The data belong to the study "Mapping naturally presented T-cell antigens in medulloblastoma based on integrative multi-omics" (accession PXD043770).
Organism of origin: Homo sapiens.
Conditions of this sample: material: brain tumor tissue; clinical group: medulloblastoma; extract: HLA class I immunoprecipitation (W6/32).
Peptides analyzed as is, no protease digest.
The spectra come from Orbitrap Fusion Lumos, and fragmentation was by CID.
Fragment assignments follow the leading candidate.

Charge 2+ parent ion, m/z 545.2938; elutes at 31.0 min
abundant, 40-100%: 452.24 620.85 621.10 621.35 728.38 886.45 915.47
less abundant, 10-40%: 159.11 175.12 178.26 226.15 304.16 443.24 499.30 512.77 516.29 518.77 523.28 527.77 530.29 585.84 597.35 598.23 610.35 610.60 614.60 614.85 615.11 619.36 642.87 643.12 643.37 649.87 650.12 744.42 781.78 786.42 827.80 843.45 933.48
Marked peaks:
| m/z | ion |
|---|---|
| 175.12 | y(1)+ |
| 304.16 | y(2)+ |
| 452.24 | y(7)++ |
| 786.42 | b(7)+ |
| 915.47 | b(8)+ |
| 443.24 | y(3)-NH3+ |
| 728.38 | y(5)-NH3+ |
| 886.45 | y(7)-NH3+ |
| 159.11 | a(2)+ |
Peptide call: SVGTWVRER - 90%
Calculated mass: 1088.5727 Da
Mass error: +0.3 ppm
Intensity explained: 34%
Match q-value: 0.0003
Measured neutral mass: 1088.573 Da
Residues whose order the peaks leave open: S1-V2, G3-R7